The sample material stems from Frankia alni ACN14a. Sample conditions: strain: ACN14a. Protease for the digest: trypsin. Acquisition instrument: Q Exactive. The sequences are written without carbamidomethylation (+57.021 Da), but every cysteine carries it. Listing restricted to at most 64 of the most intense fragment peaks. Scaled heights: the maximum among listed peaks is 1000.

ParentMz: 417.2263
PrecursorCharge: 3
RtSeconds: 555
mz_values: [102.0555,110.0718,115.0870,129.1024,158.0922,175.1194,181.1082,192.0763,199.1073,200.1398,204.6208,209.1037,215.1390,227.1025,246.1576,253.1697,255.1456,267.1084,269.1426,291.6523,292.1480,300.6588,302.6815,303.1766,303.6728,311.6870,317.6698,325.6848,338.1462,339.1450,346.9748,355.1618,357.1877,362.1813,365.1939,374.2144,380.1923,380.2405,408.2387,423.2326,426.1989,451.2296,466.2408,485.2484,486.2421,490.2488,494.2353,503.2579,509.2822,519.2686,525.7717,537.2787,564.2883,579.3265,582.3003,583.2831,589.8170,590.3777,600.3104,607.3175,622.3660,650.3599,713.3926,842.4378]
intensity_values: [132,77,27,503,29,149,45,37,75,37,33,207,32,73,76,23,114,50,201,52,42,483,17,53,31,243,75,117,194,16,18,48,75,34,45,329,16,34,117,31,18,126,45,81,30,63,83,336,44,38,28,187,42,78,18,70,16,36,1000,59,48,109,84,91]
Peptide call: AKAHELPEQAR
Estimated probability: 0.99
Mods: none; Elemental formula: C53H88N18O17; Calculated monoisotopic mass: 1248.6575 Da; Share of listed intensity explained: 77%; Bond coverage: 10 of 10; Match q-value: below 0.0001; From protein: DNA gyrase subunit A (gyrA, Q0RUP1); Residues: 576-586; Stretches of unproven order: none
Fragment assignments: 600.31 (y5), 300.66 (y5++), 503.26 (y4), 374.21 (y3), 209.10 (internal-AH), 269.14 (b5++), 338.15 (internal-AHE), 537.28 (b5), 175.12 (y1), 102.06 (E immonium), 451.23 (internal-AHEL), 325.68 (b6++), 408.24 (b4), 650.36 (b6), 842.44 (y7), 713.39 (y6), 485.25 (y4-H2O), 110.07 (H immonium), 246.16 (y2), 199.11 (internal-PE-CO), 357.19 (y3-NH3), 227.10 (internal-PE), 583.28 (y5-NH3), 490.25 (y8++), 291.65 (y5-H2O++), 267.11 (internal-HE), 622.37 (a6), 355.16 (internal-PEQ), 466.24 (internal-KAHE), 181.11 (internal-AH-CO), 509.28 (a5), 292.15 (y5-NH3++), 519.27 (b5-H2O), 200.14 (b2), 380.24 (a4), 362.18 (internal-HEL-H2O), 204.62 (b4++), 158.09 (y1-NH3), 525.77 (y9++), 253.17 (b3-H2O), 582.30 (y5-H2O), 426.20 (internal-PEQA), 589.82 (y10++), 380.19 (internal-HEL)